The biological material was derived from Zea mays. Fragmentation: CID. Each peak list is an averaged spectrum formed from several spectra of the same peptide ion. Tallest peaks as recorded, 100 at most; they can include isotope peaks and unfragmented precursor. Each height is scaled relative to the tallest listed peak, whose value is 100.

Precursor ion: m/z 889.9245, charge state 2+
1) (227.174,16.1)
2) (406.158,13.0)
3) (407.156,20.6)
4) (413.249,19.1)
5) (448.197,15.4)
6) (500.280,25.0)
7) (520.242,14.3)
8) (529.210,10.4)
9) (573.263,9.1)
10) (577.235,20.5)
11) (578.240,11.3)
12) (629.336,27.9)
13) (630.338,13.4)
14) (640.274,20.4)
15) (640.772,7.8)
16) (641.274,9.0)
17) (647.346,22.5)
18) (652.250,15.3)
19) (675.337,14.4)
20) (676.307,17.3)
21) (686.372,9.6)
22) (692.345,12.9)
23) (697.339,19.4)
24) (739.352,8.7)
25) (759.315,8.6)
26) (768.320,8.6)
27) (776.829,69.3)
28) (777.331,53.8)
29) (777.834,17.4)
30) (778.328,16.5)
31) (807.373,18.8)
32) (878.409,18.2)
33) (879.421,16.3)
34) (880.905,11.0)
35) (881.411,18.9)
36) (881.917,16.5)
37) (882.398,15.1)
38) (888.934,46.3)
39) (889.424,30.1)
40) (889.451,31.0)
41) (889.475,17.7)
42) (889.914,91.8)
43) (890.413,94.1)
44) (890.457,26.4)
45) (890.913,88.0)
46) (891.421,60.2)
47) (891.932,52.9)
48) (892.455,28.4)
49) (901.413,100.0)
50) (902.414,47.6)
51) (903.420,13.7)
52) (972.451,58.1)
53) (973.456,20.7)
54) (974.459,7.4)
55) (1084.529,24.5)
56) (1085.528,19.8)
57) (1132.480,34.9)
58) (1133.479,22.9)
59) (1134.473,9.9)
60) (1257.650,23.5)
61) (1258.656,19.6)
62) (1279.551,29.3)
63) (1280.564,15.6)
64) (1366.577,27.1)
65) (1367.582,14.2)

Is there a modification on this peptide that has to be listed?
Yes, report carbamidomethylation on C6.

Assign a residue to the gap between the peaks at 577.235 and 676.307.
Taking the difference yields 99.072, in agreement with valine (V), residue mass 99.068.

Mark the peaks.
b_2: 227.174
b_3: 413.249
y_4: 448.197
b_4: 500.280
y_5: 577.235
y_5 isotope: 578.240
b_5-18: 629.336
b_5-18 isotope: 630.338
y_11(2+): 640.274
y_11(2+) isotope: 640.772
y_11(2+) 2nd isotope: 641.274
b_5: 647.346
y_6: 676.307
y_13-17(2+): 768.320
y_13(2+): 776.829
y_13(2+) isotope: 777.331
y_13(2+) 2nd isotope: 777.834
y_13(2+) 3rd isotope: 778.328
b_6: 807.373
b_7: 878.409
b_7 isotope: 879.421
prec-18(2+): 880.905
prec-18(2+) isotope: 881.411
prec-18(2+) 2nd isotope: 881.917
prec(2+): 889.914
prec(2+) isotope: 890.413
prec(2+) 2nd isotope: 890.913
prec(2+) 3rd isotope: 891.421
y_8: 901.413
y_8 isotope: 902.414
y_8 2nd isotope: 903.420
y_9: 972.451
y_9 isotope: 973.456
y_9 2nd isotope: 974.459
y_10: 1132.480
y_10 isotope: 1133.479
y_10 2nd isotope: 1134.473
y_11: 1279.551
y_11 isotope: 1280.564
y_12: 1366.577
y_12 isotope: 1367.582

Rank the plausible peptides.
LLWSFC(+57.02)APQVEDGEK, probability 99%

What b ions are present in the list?
b2, b3, b4, b5, b6 and b7.